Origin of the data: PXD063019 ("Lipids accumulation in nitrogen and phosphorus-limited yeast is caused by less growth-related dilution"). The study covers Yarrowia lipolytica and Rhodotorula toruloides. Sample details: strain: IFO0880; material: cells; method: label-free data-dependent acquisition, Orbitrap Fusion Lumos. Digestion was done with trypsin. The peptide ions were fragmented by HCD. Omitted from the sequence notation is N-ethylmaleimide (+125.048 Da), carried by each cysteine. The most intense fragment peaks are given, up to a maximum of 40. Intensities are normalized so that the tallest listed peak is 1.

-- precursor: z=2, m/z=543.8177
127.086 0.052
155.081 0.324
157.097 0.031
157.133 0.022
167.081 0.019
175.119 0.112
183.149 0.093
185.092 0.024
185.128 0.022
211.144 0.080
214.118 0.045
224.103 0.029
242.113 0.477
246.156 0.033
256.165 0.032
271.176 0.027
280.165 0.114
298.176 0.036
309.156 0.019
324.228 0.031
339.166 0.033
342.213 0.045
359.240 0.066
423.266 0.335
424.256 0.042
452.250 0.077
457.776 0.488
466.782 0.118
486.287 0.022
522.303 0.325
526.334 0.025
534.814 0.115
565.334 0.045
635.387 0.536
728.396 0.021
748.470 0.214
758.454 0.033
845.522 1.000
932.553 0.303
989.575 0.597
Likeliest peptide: PGSPIIYIAR
Certainty: 99%
Modified residues: none | Formula: C51H83N13O13 | Calculated monoisotopic mass: 1085.6233 Da | Intensity explained: 98% | Backbone bonds with an ion: 9 of 9 | Measured neutral mass: 1085.621 Da | Peptide ends: one end was not made by the enzyme | Residues the ladder does not order: none
Fragment ions: 127.086 [a2], 155.081 [b2], 157.097 [int(SP-28)], 157.133 [int(IA-28)], 167.081 [int(SP-18)], 175.119 [y1], 183.149 [int(PI-28)], 185.092 [int(SP)], 185.128 [int(IA)], 211.144 [int(PI)], 214.118 [a3], 224.103 [b3-18], 242.113 [b3], 246.156 [y2], 280.165 [int(SPI-18)], 298.176 [int(SPI)], 324.228 [int(PII)], 339.166 [b4], 342.213 [y3-17], 359.240 [y3], 423.266 [y7^2], 424.256 [a5], 452.250 [b5], 457.776 [y8-18^2], 466.782 [y8^2], 486.287 [y9-18^2], 522.303 [y4], 534.814 [prec-18^2], 565.334 [b6], 635.387 [y5], 728.396 [b7], 748.470 [y6], 845.522 [y7], 932.553 [y8], 989.575 [y9]